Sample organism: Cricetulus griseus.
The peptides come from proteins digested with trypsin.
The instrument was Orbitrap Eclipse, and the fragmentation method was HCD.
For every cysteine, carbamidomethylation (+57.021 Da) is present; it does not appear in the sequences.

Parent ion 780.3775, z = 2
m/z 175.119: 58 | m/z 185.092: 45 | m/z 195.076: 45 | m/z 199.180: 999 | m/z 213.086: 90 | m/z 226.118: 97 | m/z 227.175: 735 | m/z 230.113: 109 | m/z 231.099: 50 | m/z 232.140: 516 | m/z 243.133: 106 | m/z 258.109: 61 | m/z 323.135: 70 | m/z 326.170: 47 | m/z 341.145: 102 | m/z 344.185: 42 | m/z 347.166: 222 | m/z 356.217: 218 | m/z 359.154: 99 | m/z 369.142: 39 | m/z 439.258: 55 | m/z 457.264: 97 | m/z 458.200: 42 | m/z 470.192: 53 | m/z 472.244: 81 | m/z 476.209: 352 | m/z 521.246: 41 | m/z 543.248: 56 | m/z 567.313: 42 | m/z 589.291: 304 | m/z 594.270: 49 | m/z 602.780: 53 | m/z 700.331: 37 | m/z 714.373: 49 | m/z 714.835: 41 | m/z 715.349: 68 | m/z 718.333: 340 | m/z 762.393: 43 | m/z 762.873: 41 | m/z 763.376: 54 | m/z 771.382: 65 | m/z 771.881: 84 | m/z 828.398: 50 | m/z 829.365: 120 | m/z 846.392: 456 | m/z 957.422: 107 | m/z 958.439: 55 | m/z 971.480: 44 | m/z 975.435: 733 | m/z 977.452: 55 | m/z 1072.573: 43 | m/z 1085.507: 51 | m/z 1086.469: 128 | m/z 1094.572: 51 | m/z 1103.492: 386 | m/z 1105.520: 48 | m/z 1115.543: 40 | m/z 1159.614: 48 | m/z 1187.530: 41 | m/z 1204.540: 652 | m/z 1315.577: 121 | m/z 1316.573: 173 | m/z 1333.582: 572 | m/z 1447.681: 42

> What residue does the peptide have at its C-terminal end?
Arginine, R.

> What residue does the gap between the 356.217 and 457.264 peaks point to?
The observed gap, 101.047, agrees with the residue mass of threonine (T), 101.048.

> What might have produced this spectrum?
1. LLETQEQEIEDGR: 0.99

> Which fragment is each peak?
y1 at 175.119, a2 at 199.180, internal-ET-18 at 213.086, b2 at 227.175, internal-TQ at 230.113, internal-ET at 231.099, y2 at 232.140, internal-LE at 243.133, internal-QE at 258.109, internal-ETQ-18 at 341.145, y3 at 347.166, b3 at 356.217, internal-ETQ at 359.154, b4-18 at 439.258, b4 at 457.264, y4-18 at 458.200, y4 at 476.209, y9-18^2 at 543.248, b5-18 at 567.313, y5 at 589.291, y10^2 at 602.780, y12-18^2 at 714.835, y6 at 718.333, y7-17 at 829.365, y7 at 846.392, y8-18 at 957.422, y8 at 975.435, y9-17 at 1086.469, y9 at 1103.492, y10 at 1204.540, y11-18 at 1315.577, y11-18 13C at 1316.573, y11 at 1333.582

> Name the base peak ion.
The ion a2 gives the peak at m/z 199.180; it corresponds to the first 2 residues (LL), charge 1+, minus CO.

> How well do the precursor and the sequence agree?
Compared with the calculated m/z (780.3810), the error amounts to -4.5 ppm.